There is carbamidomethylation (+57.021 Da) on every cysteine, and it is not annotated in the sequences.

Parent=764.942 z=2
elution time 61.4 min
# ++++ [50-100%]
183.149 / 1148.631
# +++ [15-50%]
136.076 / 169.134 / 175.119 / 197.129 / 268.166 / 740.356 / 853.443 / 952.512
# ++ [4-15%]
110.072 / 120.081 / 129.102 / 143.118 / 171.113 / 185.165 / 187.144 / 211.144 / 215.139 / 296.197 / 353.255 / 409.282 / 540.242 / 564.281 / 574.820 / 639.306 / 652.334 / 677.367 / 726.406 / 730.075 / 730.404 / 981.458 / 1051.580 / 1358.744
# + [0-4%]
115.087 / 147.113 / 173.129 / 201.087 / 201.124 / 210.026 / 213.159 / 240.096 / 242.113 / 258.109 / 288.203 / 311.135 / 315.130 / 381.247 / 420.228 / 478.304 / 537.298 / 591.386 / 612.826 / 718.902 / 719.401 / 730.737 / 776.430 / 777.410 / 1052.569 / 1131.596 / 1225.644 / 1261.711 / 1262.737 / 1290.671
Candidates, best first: {"GLPIPVVITVYSDR": "confident"}
Calculated mass: 1527.8661 Da; Intensity explained: 78%; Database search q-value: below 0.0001; Observed mass: 1527.869 Da; Residues whose order the peaks leave open: G1-L2, Y11-D13
Labelled peaks:
- 1148.631: y10
- 183.149: int(LP-CO)
- 268.166: b3
- 197.129: int(PV)
- 952.512: y8
- 169.134: int(PV-CO)
- 136.076: imm. Y
- 853.443: y7
- 740.356: y6
- 175.119: y1
- 296.197: int(PVV)
- 211.144: int(LP)
- 574.820: y10++
- 143.118: a2
- 187.144: int(IT-CO)
- 540.242: y4
- 639.306: y5
- 1051.580: y9
- 171.113: b2
- 409.282: int(IPVV)
- 215.139: int(IT)
- 185.165: int(VI-CO)
- 353.255: a4
- 201.124: int(TV)
- 1261.711: y11
- 1131.596: y10-NH3
- 381.247: b4
- 478.304: b5
- 173.129: int(TV-CO)
- 213.159: int(VI)

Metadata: Peptides were produced with trypsin as the protease. Data were collected with HCD fragmentation on Q Exactive HF.